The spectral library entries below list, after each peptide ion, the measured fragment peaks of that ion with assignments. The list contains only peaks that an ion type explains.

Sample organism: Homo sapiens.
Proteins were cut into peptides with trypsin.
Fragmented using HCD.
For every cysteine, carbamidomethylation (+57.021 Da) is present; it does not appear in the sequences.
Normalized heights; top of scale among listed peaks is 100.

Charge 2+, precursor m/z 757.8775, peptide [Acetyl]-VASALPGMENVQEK
114.091 3 a(1)+
129.102 4 y(1)-H2O+
142.086 7 b(1)+
147.113 2 y(1)+
155.081 1 PG internal
212.102 11 ASA-H2O internal
213.123 14 b(2)+
230.113 3 ASA internal
276.155 1 y(2)+
282.144 49 b(3)-H2O+
300.154 10 b(3)+
343.197 3 a(4)+
353.181 81 b(4)-H2O+
371.191 31 b(4)+
386.206 2 y(3)-H2O+
387.186 1 y(3)-NH3+
404.212 4 y(3)+
415.164 5 PGME internal
471.219 1 ENVQ internal
484.278 5 b(5)+
503.284 3 y(4)+
516.244 17 y(9)++
529.209 3 PGMEN internal
572.789 1 y(10)++
617.324 5 y(5)+
628.272 8 PGMENV internal
746.369 3 y(6)+
877.410 2 y(7)+
934.425 8 y(8)+
1013.473 7 y(9)-H2O+
1031.480 100 y(9)+
1144.562 11 y(10)+
1215.610 3 y(11)+
Confidence in the match: 99%

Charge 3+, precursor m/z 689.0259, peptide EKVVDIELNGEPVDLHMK
129.103 14 y(1)-H2O+
169.134 6 PV-CO internal
187.072 6 GE internal
197.129 4 PV internal
228.136 4 LN internal
240.135 17 b(2)-H2O+
258.145 3 b(2)+
301.118 3 NGE internal
357.215 12 b(3)+
358.164 4 DIE internal
415.217 6 y(3)+
438.274 11 b(4)-H2O+
456.284 4 b(4)+
528.299 11 y(4)+
643.327 16 y(5)+
666.383 4 b(6)-H2O+
684.388 3 b(6)+
693.348 5 PVDLHM internal
795.418 5 b(7)-H2O+
813.436 5 b(7)+
839.448 100 y(7)+
1025.517 7 y(9)+
Confidence in the match: 99%

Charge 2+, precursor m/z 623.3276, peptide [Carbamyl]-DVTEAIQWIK
86.097 92 imm(L/I)
88.040 11 imm(D)
129.102 29 y(1)-H2O+
130.086 53 y(1)-NH3+
131.045 21 a(1)+
147.113 93 y(1)+
159.039 43 b(1)+
173.127 15 VT-CO internal
183.113 12 VT-H2O internal
201.123 15 VT internal
203.102 35 TE-CO internal
213.086 14 TE-H2O internal
230.113 14 a(2)+
231.097 50 TE internal
242.150 30 IQ internal
258.107 100 b(2)+
260.196 46 y(2)+
287.148 9 QW-CO internal
302.134 12 TEA internal
313.186 18 AIQ internal
315.143 15 QW internal
341.145 89 b(3)-H2O+
359.156 17 b(3)+
428.227 16 IQW internal
446.276 66 y(3)+
470.184 83 b(4)-H2O+
488.199 13 b(4)+
499.267 16 AIQW internal
556.321 12 y(4)-H2O+
557.306 40 y(4)-NH3+
559.230 17 b(5)+
574.332 34 y(4)+
687.410 19 y(5)+
758.449 58 y(6)+
887.503 21 y(7)+
988.534 35 y(8)+
Confidence in the match: 99%

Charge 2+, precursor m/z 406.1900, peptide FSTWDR
120.083 100 imm(F)
158.095 3 y(1)-NH3+
159.093 6 imm(W)
175.121 24 y(1)+
207.116 25 a(2)+
217.100 5 b(2)-H2O+
235.111 8 b(2)+
273.123 4 y(2)-NH3+
290.149 13 y(2)+
318.147 1 b(3)-H2O+
459.203 3 y(3)-NH3+
476.227 14 y(3)+
577.280 40 y(4)+
646.303 5 y(5)-H2O+
664.312 43 y(5)+
Confidence in the match: 99%